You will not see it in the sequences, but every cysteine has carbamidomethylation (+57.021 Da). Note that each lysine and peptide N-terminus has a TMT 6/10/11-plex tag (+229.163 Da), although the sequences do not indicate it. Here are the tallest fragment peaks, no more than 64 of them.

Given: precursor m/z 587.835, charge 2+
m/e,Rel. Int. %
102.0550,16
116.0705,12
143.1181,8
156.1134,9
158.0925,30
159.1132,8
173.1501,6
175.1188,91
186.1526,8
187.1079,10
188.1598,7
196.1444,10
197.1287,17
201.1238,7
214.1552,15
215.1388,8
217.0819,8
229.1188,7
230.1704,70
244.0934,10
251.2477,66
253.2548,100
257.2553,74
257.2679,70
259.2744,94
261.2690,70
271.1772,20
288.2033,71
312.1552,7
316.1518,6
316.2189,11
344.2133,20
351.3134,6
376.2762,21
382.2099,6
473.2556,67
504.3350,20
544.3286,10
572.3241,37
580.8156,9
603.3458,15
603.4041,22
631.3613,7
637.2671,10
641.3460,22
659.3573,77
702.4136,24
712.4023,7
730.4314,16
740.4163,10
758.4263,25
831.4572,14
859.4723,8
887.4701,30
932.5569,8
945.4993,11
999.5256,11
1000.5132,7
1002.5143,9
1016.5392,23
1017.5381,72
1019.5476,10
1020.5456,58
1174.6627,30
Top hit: NEVSVELR [0.99]
Calculated monoisotopic mass: 1173.6556 Da; Intensity explained: 44%; Protein: Importin subunit alpha (MGAL_10B076265, A0A8B6CGX8); Residues: 27-34; Protein's organism: Mytilus galloprovincialis; Order not fixed by the main ion series: none
Ions assigned:
  102.0550 imm. E
  158.0925 y1-NH3
  175.1188 y1
  230.1704 whole tag
  271.1772 y2-NH3
  288.2033 y2
  316.1518 internal EVS
  316.2189 a1
  344.2133 b1
  473.2556 b2
  544.3286 a3
  572.3241 b3
  603.3458 y5
  631.3613 a4
  641.3460 b4-H2O
  659.3573 b4
  702.4136 y6
  730.4314 a5
  740.4163 b5-H2O
  758.4263 b5
  831.4572 y7
  859.4723 a6
  887.4701 b6
  1174.6627 p

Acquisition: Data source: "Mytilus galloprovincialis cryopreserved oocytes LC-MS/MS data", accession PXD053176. Species sampled: Mytilus galloprovincialis. The sample: material: oocytes; multiplexed conditions: seawater control, DMSO 1.5 M, ethylene glycol 1.5 M, each cryoprotectant with flash freezing or monitored slow freezing; fraction: 2. Digestion: trypsin. Acquisition instrument: LTQ Orbitrap Elite.